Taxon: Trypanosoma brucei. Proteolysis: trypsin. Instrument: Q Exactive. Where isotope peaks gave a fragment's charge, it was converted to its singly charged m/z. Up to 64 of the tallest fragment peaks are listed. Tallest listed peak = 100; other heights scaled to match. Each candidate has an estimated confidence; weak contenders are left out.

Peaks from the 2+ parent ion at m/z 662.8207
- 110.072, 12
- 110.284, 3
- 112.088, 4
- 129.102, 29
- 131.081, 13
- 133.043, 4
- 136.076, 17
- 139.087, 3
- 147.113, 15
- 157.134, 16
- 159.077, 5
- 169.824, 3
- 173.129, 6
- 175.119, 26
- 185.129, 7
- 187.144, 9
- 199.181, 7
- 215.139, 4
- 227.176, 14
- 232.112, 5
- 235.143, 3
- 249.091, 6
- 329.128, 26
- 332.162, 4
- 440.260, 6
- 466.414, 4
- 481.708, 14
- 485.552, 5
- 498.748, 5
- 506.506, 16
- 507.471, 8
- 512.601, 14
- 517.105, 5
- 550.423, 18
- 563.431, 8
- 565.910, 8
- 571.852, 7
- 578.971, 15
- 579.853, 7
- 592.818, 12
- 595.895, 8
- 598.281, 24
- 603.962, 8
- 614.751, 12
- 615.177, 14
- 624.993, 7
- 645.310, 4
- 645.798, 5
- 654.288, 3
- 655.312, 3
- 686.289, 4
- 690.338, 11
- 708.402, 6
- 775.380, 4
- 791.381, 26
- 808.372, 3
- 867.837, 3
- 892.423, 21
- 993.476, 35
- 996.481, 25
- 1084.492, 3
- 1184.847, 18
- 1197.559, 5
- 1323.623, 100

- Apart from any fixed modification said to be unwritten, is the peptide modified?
  Yes, this peptide has oxidation on M3 and carbamidomethylation on C7.

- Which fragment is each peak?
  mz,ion
175.119,y1+ +R
690.338,y5+
791.381,y6+ +T
892.423,y7+ +T
993.476,y8+ +T
185.129,b2+ +AL
332.162,b3+ +M[Oxidation]
157.134,a2+
112.088,immonium R-NH3
133.043,immonium C(cam)

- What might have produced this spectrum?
  ALM[Oxidation]TTTC[Carbamidomethyl]NIQR, probability 99%

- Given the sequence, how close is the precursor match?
  Taking 662.8210 as the calculated m/z, the error equals -0.5 ppm.

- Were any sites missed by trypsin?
  None.

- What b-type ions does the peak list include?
  b2 and b3.